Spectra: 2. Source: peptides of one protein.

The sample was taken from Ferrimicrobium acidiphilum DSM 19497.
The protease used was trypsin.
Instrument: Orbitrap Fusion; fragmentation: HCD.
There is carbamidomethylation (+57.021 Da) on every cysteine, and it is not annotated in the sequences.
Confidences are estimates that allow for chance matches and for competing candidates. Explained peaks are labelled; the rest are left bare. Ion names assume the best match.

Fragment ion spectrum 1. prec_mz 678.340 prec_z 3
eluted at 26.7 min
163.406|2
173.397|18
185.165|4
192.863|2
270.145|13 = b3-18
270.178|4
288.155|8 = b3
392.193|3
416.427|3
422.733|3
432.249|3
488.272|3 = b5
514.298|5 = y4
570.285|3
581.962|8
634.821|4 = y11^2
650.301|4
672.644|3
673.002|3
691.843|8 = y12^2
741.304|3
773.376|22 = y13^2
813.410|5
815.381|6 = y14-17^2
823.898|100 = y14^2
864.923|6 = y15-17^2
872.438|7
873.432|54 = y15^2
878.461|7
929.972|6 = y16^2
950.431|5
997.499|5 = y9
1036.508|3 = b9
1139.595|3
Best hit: SSLVTYNRDPSNANPLER
ID confidence: 0.99

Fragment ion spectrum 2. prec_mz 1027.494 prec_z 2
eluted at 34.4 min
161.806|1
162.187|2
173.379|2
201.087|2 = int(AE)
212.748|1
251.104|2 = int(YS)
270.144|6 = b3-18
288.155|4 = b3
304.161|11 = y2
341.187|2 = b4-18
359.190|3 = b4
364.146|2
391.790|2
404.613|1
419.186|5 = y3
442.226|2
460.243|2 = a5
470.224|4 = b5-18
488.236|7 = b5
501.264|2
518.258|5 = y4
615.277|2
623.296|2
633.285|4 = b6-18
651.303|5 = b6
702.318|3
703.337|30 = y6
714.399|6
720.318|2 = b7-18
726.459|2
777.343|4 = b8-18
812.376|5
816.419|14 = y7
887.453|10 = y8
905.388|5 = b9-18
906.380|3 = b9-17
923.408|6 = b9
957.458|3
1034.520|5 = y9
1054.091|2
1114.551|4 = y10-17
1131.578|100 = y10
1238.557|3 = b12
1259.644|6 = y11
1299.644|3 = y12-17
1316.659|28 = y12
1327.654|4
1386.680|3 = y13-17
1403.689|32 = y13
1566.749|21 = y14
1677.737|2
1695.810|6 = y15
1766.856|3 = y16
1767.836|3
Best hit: SSLAEYSGQPFAIGQVDER
ID confidence: 0.99

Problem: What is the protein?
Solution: 6-phosphogluconolactonase (pgl, A0A0D8FY26).

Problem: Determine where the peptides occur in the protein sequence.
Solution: SSLAEYSGQPFAIGQVDER (47-65), SSLVTYNRDPSNANPLER (167-184).

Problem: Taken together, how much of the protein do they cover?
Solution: 37/244 residues (15%).